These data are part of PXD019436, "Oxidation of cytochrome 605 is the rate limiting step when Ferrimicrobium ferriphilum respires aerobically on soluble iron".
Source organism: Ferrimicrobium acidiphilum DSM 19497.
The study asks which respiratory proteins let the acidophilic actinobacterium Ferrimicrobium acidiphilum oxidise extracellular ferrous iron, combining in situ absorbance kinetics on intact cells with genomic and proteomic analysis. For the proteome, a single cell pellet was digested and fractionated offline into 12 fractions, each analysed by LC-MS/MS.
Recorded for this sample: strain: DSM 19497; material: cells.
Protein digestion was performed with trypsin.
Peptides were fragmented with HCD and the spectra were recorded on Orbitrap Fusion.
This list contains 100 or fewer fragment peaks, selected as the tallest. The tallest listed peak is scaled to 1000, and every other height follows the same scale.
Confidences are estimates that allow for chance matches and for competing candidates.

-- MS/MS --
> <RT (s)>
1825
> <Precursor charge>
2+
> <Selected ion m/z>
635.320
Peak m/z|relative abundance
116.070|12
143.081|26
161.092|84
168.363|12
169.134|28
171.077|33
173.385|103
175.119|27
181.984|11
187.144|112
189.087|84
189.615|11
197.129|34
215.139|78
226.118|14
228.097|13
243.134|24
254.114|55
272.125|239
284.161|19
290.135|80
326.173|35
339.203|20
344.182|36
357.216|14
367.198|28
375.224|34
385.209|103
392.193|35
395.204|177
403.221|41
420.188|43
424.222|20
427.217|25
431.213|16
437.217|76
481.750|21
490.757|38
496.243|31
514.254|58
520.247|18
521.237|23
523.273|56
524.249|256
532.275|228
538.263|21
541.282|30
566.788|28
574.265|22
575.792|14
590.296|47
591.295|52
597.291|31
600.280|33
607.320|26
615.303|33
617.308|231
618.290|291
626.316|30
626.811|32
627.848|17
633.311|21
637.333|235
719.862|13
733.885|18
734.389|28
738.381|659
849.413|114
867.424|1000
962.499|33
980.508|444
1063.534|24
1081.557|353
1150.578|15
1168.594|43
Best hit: TSTLETIEGYR
Probability correct: 0.99
Modifications: none
Theoretical neutral mass: 1268.6248 Da
Explained intensity: 76%
Cleavages seen: 9 of 10
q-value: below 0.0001
Order taken from the database: G9-Y10
Fragment annotation: a2 = 161.092 | b2-H2O = 171.077 | y1 = 175.119 | TL-CO internal = 187.144 | b2 = 189.087 | TL-H2O internal = 197.129 | TL internal = 215.139 | LE internal = 243.134 | b3-H2O = 272.125 | b3 = 290.135 | TLE-H2O internal = 326.173 | TLE internal = 344.182 | a4 = 375.224 | b4-H2O = 385.209 | y3 = 395.204 | b4 = 403.221 | STLE internal = 431.213 | y8-H2O++ = 481.750 | y8++ = 490.757 | b5-H2O = 514.254 | y4 = 524.249 | y9-H2O++ = 532.275 | y9++ = 541.282 | y10-H2O++ = 575.792 | b6-H2O = 615.303 | prec-H2O++ = 626.316 | prec-NH3++ = 626.811 | b6 = 633.311 | y5 = 637.333 | y6 = 738.381 | y7-H2O = 849.413 | y7 = 867.424 | y8-H2O = 962.499 | y8 = 980.508 | y9 = 1081.557 | y10-H2O = 1150.578 | y10 = 1168.594